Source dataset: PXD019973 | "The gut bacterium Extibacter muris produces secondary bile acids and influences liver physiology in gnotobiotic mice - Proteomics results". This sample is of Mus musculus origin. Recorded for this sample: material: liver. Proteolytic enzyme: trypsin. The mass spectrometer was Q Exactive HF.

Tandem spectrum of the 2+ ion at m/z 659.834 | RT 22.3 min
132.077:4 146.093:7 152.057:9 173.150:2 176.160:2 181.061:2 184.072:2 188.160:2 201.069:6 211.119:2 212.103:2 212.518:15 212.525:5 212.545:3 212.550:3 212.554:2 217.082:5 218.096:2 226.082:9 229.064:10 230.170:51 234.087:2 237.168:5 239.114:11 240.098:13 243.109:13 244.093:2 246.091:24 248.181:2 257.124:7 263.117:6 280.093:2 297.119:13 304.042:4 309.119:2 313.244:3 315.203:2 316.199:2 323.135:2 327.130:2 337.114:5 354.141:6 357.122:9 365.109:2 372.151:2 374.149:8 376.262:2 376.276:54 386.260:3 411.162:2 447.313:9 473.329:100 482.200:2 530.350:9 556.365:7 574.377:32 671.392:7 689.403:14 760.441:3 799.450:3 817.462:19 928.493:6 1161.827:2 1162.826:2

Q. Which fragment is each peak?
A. 473.329 = y(2) | 376.276 = y(1) | 230.170 = whole tag | 574.377 = y(3) | 246.091 = b(2) | 817.462 = y(6) | 689.403 = y(4) | 243.109 = internal-NQ | 229.064 = b(2)-NH3 | 357.122 = b(3)-NH3 | 374.149 = b(3) | 556.365 = y(3)-H2O | 257.124 = internal-QQ | 671.392 = y(4)-H2O | 928.493 = y(7)-NH3 | 217.082 = internal-DT | 799.450 = y(6)-H2O | 760.441 = y(5) | 372.151 = internal-QGAD | 244.093 = internal-GAD | 218.096 = a(2)

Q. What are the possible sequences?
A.
1) MNQQGADTPK[+229.1629], probability 0.99